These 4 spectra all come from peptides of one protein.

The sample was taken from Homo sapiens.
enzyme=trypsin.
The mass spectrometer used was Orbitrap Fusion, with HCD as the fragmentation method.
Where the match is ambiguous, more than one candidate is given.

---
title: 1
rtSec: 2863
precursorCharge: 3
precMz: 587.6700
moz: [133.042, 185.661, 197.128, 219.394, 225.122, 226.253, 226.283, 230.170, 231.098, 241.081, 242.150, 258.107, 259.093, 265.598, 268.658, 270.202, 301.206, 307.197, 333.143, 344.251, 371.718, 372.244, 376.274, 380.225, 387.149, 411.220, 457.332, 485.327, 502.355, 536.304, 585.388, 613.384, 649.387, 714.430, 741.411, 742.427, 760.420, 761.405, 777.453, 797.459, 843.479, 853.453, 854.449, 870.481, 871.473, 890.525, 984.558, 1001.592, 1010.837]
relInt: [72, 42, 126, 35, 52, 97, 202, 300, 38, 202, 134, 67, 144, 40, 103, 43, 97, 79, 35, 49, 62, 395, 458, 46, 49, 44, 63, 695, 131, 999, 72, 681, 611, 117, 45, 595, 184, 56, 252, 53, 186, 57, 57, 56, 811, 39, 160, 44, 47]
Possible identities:
- (+229.16)-AALQEELQLC(+57.02)K(+229.16), near certain, 99%
Explained peaks: 376.274 y1 | 536.304 y2 | 268.658 y2^2 | 649.387 y3 | 777.453 y4 | 890.525 y5 | 301.206 b1 | 372.244 b2 | 485.327 b3 | 613.384 b4 | 742.427 b5 | 871.473 b6 | 984.558 b7 | 760.420 y4-NH3 | 853.453 b6-H2O | 854.449 b6-NH3 | 344.251 a2 | 457.332 a3 | 585.388 a4 | 714.430 a5 | 843.479 a6 | 231.098 internal-EE-CO | 241.081 internal-EE-H2O | 242.150 internal-LQ | 258.107 internal-QE | 259.093 internal-EE | 387.149 internal-QEE | 133.042 immonium C(cam) | 230.170 tag ion

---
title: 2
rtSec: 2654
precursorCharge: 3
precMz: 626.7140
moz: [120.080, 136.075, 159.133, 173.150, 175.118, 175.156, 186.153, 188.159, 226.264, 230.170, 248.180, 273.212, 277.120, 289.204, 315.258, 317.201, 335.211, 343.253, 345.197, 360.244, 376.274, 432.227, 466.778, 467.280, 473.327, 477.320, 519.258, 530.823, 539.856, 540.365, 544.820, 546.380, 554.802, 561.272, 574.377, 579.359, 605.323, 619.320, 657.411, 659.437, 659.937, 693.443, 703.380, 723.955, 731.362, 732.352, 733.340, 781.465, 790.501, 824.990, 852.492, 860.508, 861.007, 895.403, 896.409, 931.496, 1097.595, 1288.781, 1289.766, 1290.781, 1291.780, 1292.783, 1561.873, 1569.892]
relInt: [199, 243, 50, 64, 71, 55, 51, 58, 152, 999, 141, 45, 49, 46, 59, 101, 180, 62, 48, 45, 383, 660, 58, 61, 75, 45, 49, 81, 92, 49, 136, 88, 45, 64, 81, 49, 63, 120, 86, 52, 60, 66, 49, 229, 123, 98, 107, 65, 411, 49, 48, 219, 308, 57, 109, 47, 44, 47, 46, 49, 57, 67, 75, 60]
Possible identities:
- (+229.16)-SDEAVK(+229.16)PFGLK(+229.16), near certain, 99%
Explained peaks: 376.274 y1 | 546.380 y3 | 693.443 y4 | 790.501 y5 | 574.377 y6^2 | 659.437 y8^2 | 723.955 y9^2 | 781.465 y10^2 | 317.201 b1 | 432.227 b2 | 561.272 b3 | 544.820 b6^2 | 289.204 a1 | 657.411 internal-EAVK(+229.16) | 120.080 immonium F | 230.170 tag ion | 659.937 y8^2+i

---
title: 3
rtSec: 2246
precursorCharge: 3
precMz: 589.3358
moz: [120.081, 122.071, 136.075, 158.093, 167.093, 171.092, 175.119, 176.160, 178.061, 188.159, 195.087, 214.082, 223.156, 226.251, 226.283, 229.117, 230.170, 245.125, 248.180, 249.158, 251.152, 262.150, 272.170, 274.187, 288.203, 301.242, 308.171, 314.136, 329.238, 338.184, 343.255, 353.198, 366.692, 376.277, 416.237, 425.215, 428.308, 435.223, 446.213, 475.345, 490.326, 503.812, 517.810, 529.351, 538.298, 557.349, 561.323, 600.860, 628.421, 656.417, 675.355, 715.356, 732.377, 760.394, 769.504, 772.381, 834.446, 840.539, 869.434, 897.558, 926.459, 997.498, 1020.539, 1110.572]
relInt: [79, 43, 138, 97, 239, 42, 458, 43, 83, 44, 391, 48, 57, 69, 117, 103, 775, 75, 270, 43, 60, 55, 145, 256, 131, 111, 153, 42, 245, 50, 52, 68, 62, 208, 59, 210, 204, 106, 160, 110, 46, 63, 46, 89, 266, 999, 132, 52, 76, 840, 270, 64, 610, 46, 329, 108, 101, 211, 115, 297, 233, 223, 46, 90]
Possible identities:
- (+229.16)-VVEVLAGHGHLYSR, near certain, 99%
Explained peaks: 175.119 y1 | 262.150 y2 | 425.215 y3 | 538.298 y4 | 675.355 y5 | 338.184 y5^2 | 732.377 y6 | 366.692 y6^2 | 869.434 y7 | 435.223 y7^2 | 926.459 y8 | 997.498 y9 | 1110.572 y10 | 329.238 b1 | 428.308 b2 | 557.349 b3 | 656.417 b4 | 769.504 b5 | 840.539 b6 | 897.558 b7 | 517.810 b8^2 | 158.093 y1-NH3 | 245.125 y2-NH3 | 715.356 y6-NH3 | 301.242 a1 | 529.351 a3 | 628.421 a4 | 167.093 internal-GH-CO | 195.087 internal-GH | 223.156 internal-HL-CO | 229.117 internal-VE | 251.152 internal-HL | 308.171 internal-GHL | 136.075 immonium Y | 230.170 tag ion

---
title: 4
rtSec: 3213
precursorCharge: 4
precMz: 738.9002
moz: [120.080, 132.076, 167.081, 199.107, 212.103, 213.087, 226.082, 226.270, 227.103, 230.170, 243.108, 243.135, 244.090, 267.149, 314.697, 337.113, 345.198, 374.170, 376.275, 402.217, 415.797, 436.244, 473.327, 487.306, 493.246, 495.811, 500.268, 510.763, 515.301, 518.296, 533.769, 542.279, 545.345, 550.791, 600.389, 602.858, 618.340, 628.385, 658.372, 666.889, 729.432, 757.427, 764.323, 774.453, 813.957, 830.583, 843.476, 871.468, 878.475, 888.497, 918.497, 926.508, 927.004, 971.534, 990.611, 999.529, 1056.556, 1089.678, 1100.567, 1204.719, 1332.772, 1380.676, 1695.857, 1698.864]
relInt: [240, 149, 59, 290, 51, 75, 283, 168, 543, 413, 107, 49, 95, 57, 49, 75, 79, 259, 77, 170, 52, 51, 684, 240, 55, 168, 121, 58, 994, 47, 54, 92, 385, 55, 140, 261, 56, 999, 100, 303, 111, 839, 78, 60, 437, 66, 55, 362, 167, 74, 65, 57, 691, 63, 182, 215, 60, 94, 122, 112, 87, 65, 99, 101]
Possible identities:
- (+229.16)-DGLLENQTPEFFQDVC(+57.02)K(+229.16)PK(+229.16), near certain, 99%
Explained peaks: 376.275 y1 | 473.327 y2 | 830.583 y3 | 415.797 y3^2 | 990.611 y4 | 495.811 y4^2 | 1089.678 y5 | 545.345 y5^2 | 1204.719 y6 | 602.858 y6^2 | 1332.772 y7 | 666.889 y7^2 | 813.957 y9^2 | 878.475 y10^2 | 927.004 y11^2 | 618.340 y11^3 | 345.198 b1 | 402.217 b2 | 515.301 b3 | 628.385 b4 | 757.427 b5 | 871.468 b6 | 999.529 b7 | 1100.567 b8 | 658.372 y7-NH3^2 | 918.497 y11-NH3^2 | 487.306 a3 | 600.389 a4 | 729.432 a5 | 843.476 a6 | 971.534 a7 | 199.107 internal-TP | 226.082 internal-EN-H2O | 227.103 internal-PE | 243.108 internal-NQ | 243.135 internal-LE | 244.090 internal-EN | 374.170 internal-PEF | 518.296 internal-C(+57.02)K(+229.16) | 764.323 internal-PEFFQD | 120.080 immonium F | 230.170 tag ion

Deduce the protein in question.
Fatty acid synthase (FASN, P49327).